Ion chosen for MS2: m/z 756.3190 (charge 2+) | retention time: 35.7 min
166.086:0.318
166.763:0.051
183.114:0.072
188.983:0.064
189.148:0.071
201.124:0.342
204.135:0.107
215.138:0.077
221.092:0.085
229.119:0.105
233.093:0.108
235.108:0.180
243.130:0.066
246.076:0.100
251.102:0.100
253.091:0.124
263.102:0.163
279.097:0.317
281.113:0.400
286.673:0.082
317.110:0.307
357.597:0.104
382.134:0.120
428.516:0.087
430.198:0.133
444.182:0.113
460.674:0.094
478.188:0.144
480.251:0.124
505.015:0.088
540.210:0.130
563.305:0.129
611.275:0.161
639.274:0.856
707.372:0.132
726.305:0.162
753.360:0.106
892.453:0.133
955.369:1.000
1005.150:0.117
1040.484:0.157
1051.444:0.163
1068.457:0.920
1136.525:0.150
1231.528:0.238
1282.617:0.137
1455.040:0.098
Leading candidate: HDETGVSNDLYDF (confidence 0.99)
Modified residues: none
Precursor error: +1.5 ppm
Explained intensity: 68%
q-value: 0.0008
Marked peaks:
166.086 → y1
201.124 → int(DL-CO)
229.119 → int(DL)
251.102 → int(YD-CO)
253.091 → b2
263.102 → y2-H2O
279.097 → int(YD)
281.113 → y2
317.110 → int(SND)
382.134 → b3
444.182 → y3
478.188 → b9²⁺
540.210 → b5
611.275 → a6
639.274 → b6
726.305 → b7
955.369 → b9
1051.444 → b10-NH3
1068.457 → b10
1231.528 → b11

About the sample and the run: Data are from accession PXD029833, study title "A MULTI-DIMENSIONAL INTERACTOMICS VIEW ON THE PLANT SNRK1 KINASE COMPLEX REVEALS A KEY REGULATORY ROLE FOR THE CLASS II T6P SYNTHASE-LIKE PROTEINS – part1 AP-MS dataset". Sample organism: Arabidopsis thaliana. GSrhino tag affinity purification on IgG magnetic beads from total protein extracts (some with DSP cross-linking or digitonin, or TAP), on-bead or in-solution Trypsin/Lys-C digestion, label-free LC-MS/MS on LTQ Orbitrap Velos or Q Exactive. The proteins were cleaved with trypsin.